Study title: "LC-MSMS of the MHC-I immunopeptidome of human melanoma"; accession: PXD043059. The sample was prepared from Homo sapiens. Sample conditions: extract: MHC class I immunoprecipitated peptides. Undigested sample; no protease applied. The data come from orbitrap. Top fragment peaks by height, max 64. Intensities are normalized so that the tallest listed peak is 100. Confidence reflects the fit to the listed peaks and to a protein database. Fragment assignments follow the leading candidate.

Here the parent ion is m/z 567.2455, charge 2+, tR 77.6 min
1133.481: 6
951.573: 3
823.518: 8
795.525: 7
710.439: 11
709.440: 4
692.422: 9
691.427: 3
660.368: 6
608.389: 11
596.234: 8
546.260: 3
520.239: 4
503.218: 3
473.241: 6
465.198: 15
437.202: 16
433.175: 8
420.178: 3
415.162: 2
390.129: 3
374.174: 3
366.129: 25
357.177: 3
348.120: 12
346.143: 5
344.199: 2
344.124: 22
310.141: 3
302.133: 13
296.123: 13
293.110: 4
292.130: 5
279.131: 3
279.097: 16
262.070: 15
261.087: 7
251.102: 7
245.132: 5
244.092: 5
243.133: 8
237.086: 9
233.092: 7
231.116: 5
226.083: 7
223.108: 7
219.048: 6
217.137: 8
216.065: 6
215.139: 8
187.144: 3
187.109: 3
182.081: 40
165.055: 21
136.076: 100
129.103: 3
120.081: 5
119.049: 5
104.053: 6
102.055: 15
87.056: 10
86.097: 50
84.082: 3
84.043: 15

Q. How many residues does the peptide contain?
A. Peptide length = 9 residues.

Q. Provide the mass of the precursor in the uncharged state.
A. 1132.476 Da, the result of (m/z minus 1.00728) times 2.

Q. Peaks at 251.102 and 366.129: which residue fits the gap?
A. With a residue mass of 115.027, aspartate (D) matches the gap of 115.027.

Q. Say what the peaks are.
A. E-H2O immonium (84.043), L/I immonium (86.097), N immonium (87.056), E immonium (102.055), M immonium (104.053), Y immonium (136.076), y1 (182.081), internal-LE-CO (215.139), internal-ML-CO (217.137), a2 (223.108), internal-EN-H2O (226.083), internal-VM (231.116), b2-H2O (233.092), internal-LE (243.133), internal-EN (244.092), internal-ML (245.132), b2 (251.102), y2-NH3 (279.097), y2 (296.123), internal-SDV (302.133), internal-VML (344.199), internal-DVM (346.143), b3-H2O (348.120), internal-LEN (357.177), b3 (366.129), internal-MLE (374.174), internal-SDVM (433.175), a4 (437.202), b4 (465.198), internal-VMLE (473.241), y4-H2O (520.239), b5 (596.234), prec (1133.481)

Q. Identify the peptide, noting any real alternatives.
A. YSDVMLENY (99%)

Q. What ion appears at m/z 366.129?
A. Ion: b3. m/z: 366.129. Corresponds to the first 3 residues (YSD), charge 1+.

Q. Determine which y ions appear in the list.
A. y1 and y2.

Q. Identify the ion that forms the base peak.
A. Identity of m/z 136.076: Y immonium - the immonium ion of tyrosine.